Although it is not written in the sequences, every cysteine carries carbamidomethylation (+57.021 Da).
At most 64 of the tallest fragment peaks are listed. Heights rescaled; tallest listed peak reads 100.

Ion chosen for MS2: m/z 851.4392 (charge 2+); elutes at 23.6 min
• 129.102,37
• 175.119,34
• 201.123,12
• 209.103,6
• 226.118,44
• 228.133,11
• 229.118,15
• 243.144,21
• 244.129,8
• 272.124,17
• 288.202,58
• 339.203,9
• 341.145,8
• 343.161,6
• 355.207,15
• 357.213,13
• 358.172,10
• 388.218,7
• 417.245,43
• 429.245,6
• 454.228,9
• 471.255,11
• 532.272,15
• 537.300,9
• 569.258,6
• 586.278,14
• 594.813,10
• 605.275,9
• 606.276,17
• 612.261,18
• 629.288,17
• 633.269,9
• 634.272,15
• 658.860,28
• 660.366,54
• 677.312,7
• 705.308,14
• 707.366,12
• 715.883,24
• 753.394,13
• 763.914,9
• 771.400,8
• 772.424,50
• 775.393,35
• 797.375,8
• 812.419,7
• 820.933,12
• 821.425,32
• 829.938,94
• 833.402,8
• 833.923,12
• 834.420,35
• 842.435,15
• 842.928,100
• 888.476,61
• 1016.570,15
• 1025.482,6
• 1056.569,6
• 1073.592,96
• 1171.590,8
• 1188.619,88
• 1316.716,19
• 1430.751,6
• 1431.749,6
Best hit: (carb)-DLNKDGKLDKDEIR
Estimated probability: 0.99
Molecular formula: C70H120N22O27; Theoretical neutral mass: 1700.8693 Da; Explained intensity: 68%; Species: Homo sapiens
Peak assignments: y1 = 175.119; y2 = 288.202; y3 = 417.245; y4 = 532.272; y5 = 660.366; y6 = 775.393; y7 = 888.476; y8 = 1016.570; y9 = 1073.592; y9++ = 537.300; y10 = 1188.619; y10++ = 594.813; y11 = 1316.716; y11++ = 658.860; y12 = 1430.751; y12++ = 715.883; y13++ = 772.424; b2 = 272.124; b5 = 629.288; y9-NH3 = 1056.569; y10-NH3 = 1171.590; y12-NH3++ = 707.366; y13-NH3++ = 763.914; b5-NH3 = 612.261; b7-NH3 = 797.375; b9-NH3 = 1025.482; a2 = 244.129; a3 = 358.172; parent-H2O++ = 842.435; parent-NH3++ = 842.928; int. LD-CO = 201.123; int. LN = 228.133; int. LD = 229.118; int. NK = 243.144; int. KLD = 357.213; int. KDGK = 429.245; int. LNKD = 471.255; y12 M+1 = 1431.749

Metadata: Source species: Homo sapiens. Sample conditions: clinical group: histologically normal; time: fetal; material: testis; extract: basic reversed-phase peptide fractionation; method: basic reversed-phase fractionation, LTQ Orbitrap Elite; fraction: 03. enzyme=trypsin. Precursors were fragmented using HCD.